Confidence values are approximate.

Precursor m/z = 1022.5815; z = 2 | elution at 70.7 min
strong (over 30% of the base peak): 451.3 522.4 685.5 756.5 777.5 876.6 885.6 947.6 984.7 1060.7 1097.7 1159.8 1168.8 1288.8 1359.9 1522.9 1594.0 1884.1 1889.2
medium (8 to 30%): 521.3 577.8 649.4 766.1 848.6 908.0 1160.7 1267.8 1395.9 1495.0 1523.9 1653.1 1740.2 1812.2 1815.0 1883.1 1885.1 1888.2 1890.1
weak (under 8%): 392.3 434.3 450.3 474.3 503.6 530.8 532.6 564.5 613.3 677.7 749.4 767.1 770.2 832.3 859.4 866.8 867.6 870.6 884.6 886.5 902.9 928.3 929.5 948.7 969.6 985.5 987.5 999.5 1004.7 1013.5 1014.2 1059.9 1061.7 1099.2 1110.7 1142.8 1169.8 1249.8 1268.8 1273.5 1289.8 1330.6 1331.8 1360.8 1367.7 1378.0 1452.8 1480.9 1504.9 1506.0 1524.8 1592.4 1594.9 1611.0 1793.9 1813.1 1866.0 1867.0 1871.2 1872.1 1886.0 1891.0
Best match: [TMTpro]-SEQQVALVEAYAK[TMTpro]
Posterior probability: 99%
Theoretical neutral mass: 2043.1498 Da
Mass error: -0.6 ppm
Matched intensity: 71%
Bonds covered: 12 of 12
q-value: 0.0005
Protein: Aconitate hydratase (acnA, A0A5P2BJ09)
Residues: 324-336
Taxon: Streptomyces venezuelae
Order not fixed by the main ion series: none
Annotation: 392.3 (b1), 434.3 (y1-NH3), 451.3 (y1), 521.3 (b2), 522.4 (y2), 649.4 (b3), 685.5 (y3), 749.4 (a4), 756.5 (y4), 777.5 (b4), 848.6 (a5), 859.4 (b5-NH3), 867.6 (y5-H2O), 876.6 (b5), 885.6 (y5), 886.5 (y5 isotope), 947.6 (b6), 948.7 (b6 isotope), 984.7 (y6), 985.5 (y6 isotope), 1060.7 (b7), 1061.7 (b7 isotope), 1097.7 (y7), 1142.8 (b8-NH3), 1159.8 (b8), 1160.7 (b8 isotope), 1168.8 (y8), 1169.8 (y8 isotope), 1249.8 (y9-H2O), 1267.8 (y9), 1268.8 (y9 isotope), 1288.8 (b9), 1289.8 (b9 isotope), 1331.8 (a10), 1359.9 (b10), 1360.8 (b10 isotope), 1395.9 (y10), 1495.0 (a11), 1504.9 (b11-H2O), 1522.9 (b11), 1523.9 (y11), 1524.8 (y11 isotope), 1594.0 (b12), 1594.9 (b12 isotope), 1653.1 (y12)

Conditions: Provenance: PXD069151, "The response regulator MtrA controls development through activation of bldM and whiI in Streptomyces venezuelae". Origin (species): Streptomyces venezuelae. Recorded for this sample: strain: NRRL B-65442; material: mycelium from agar colonies; time: 5 days; mixed channels: wild type and mtrA deletion, each on MYM agar and R2YE agar; genome: NZ_CP018074.1. Proteolysis: trypsin. Peptides were fragmented with CID and the spectra were recorded on Orbitrap Eclipse. Fragment masses are of low resolution, good to about 0.5 m/z.